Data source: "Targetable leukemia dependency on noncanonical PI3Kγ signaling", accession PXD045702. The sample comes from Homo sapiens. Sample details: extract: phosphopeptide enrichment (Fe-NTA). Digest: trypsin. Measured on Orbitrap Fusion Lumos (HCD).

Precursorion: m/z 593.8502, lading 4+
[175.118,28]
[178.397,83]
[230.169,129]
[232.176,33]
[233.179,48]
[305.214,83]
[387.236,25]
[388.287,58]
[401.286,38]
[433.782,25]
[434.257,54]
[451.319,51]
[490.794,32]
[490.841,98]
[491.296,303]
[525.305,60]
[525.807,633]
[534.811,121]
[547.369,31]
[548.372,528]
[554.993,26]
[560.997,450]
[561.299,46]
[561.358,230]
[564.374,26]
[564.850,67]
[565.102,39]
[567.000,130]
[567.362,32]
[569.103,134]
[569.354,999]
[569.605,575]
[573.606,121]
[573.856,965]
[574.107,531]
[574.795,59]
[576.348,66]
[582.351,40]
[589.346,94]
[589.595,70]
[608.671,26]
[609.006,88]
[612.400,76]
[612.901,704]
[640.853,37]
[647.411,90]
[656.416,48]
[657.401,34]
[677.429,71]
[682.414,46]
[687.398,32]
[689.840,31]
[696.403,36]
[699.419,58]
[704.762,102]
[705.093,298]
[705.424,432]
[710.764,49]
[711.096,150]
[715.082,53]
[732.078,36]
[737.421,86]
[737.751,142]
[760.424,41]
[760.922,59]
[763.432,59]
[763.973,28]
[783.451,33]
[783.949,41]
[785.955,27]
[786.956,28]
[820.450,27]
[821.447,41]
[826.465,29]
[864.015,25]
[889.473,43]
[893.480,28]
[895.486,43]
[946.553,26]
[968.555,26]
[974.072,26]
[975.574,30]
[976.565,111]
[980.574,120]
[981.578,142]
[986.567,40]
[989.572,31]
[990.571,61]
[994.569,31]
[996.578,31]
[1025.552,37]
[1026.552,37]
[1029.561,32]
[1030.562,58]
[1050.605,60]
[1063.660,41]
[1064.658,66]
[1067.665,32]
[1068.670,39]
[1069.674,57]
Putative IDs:
1) (tmtpro)-EK(tmtpro)DS(ph)PFK(tmtpro)PK(tmtpro) [firm]
Modifications: a TMTpro tag on the N-terminus, a TMTpro tag on K2, phosphorylation on S4, a TMTpro tag on K7 and a TMTpro tag on K9
Chemical formula: C81[13C]28H179N16[15N]8O30P
Matched intensity: 42%
Backbone bonds with an ion: 8 of 8
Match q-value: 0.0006
Measured neutral mass: 2371.372 Da
Order not shown by the fragments: none
Assigned peaks: y(1) 451.319, y(2) 548.372, y(3)^2+ 490.841, y(4)^2+ 564.374, y(5)^2+ 612.901, y(6)^2+ 696.403, b(1) 434.257, b(2)^2+ 433.782, b(3) 981.578, b(3)^2+ 491.296, b(4)^2+ 574.795, b(7)^3+ 609.006, y(6)-H3PO4^2+ 647.411, y(6)-H2O^2+ 687.398, b(4)-H3PO4 1050.605, b(4)-H3PO4^2+ 525.807, b(7)-H3PO4^2+ 864.015, prec-H3PO4^4+ 569.354, prec-H2O^4+ 589.346, prec-NH3^4+ 589.595, internal-PFK(tmtpro) 677.429, cleaved tag 305.214, prec-H3PO4^4+ M+1 569.605